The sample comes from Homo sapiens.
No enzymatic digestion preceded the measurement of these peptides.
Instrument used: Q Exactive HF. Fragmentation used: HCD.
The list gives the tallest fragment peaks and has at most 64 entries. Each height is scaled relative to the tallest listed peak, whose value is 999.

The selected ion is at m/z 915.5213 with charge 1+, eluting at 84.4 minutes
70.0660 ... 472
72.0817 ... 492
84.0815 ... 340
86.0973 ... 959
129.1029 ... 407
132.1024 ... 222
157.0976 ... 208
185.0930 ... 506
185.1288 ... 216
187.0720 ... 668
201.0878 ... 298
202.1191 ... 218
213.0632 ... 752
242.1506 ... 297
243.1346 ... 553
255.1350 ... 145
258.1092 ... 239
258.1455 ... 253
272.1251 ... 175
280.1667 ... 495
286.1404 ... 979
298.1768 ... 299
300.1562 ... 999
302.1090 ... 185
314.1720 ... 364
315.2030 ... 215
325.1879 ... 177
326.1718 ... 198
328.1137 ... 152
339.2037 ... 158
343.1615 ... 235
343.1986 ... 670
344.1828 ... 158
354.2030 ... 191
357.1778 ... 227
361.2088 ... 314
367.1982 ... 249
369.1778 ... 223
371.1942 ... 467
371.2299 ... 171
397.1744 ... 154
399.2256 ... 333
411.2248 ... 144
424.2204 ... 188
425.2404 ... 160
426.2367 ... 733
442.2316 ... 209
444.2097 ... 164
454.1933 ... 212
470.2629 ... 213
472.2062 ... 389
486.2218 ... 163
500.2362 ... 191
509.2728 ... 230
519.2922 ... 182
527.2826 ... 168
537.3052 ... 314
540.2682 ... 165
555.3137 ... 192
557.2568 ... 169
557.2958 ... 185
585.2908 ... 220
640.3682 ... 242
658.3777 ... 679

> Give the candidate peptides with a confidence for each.
1) GLSPSIQTL	fairly confident

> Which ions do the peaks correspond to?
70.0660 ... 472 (P immonium)
72.0817 ... 492 (unassigned)
84.0815 ... 340 (unassigned)
86.0973 ... 959 (L/I immonium)
129.1029 ... 407 (unassigned)
132.1024 ... 222 (y1)
157.0976 ... 208 (unassigned)
185.0930 ... 506 (unassigned)
185.1288 ... 216 (unassigned)
187.0720 ... 668 (unassigned)
201.0878 ... 298 (unassigned)
202.1191 ... 218 (unassigned)
213.0632 ... 752 (unassigned)
242.1506 ... 297 (unassigned)
243.1346 ... 553 (unassigned)
255.1350 ... 145 (unassigned)
258.1092 ... 239 (unassigned)
258.1455 ... 253 (b3)
272.1251 ... 175 (unassigned)
280.1667 ... 495 (unassigned)
286.1404 ... 979 (unassigned)
298.1768 ... 299 (unassigned)
300.1562 ... 999 (unassigned)
302.1090 ... 185 (unassigned)
314.1720 ... 364 (unassigned)
315.2030 ... 215 (unassigned)
325.1879 ... 177 (unassigned)
326.1718 ... 198 (unassigned)
328.1137 ... 152 (unassigned)
339.2037 ... 158 (unassigned)
343.1615 ... 235 (unassigned)
343.1986 ... 670 (y3-H2O)
344.1828 ... 158 (unassigned)
354.2030 ... 191 (unassigned)
357.1778 ... 227 (unassigned)
361.2088 ... 314 (y3)
367.1982 ... 249 (unassigned)
369.1778 ... 223 (unassigned)
371.1942 ... 467 (unassigned)
371.2299 ... 171 (unassigned)
397.1744 ... 154 (unassigned)
399.2256 ... 333 (unassigned)
411.2248 ... 144 (unassigned)
424.2204 ... 188 (b5-H2O)
425.2404 ... 160 (unassigned)
426.2367 ... 733 (unassigned)
442.2316 ... 209 (b5)
444.2097 ... 164 (unassigned)
454.1933 ... 212 (unassigned)
470.2629 ... 213 (unassigned)
472.2062 ... 389 (unassigned)
486.2218 ... 163 (unassigned)
500.2362 ... 191 (unassigned)
509.2728 ... 230 (unassigned)
519.2922 ... 182 (unassigned)
527.2826 ... 168 (unassigned)
537.3052 ... 314 (b6-H2O)
540.2682 ... 165 (unassigned)
555.3137 ... 192 (b6)
557.2568 ... 169 (unassigned)
557.2958 ... 185 (unassigned)
585.2908 ... 220 (unassigned)
640.3682 ... 242 (y6-H2O)
658.3777 ... 679 (y6)

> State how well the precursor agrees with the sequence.
Theoretical m/z = 915.5146, thus error = +7.3 ppm.

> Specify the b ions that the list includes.
b3, b5 and b6.

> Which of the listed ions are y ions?
y1, y3 and y6.

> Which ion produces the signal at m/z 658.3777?
Identity of m/z 658.3777: y6 - the last 6 residues (PSIQTL), charge 1+.